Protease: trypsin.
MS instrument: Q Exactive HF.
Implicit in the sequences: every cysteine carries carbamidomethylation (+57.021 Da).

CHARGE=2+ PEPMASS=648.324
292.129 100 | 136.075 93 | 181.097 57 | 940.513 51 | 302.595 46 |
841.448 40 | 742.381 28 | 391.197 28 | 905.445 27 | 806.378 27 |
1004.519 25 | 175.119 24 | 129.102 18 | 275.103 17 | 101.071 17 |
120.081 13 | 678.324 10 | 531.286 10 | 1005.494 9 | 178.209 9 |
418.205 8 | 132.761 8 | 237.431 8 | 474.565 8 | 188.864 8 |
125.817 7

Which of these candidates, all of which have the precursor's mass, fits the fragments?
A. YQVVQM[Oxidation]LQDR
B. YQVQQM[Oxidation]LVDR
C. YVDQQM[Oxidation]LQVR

Choice A (YQVVQM[Oxidation]LQDR). For the b and y ions, the match counts are 9 for A, 5 for B and 1 for C.

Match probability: 0.99
What each peak is:
101.071,Imm-Q
136.075,Imm-Y
175.119,y1
275.103,b2-NH3
292.129,b2
391.197,b3
418.205,y3
531.286,y4
678.324,y5
742.381,y6-CH4SO
806.378,y6
841.448,y7-CH4SO
905.445,y7
940.513,y8-CH4SO
1004.519,y8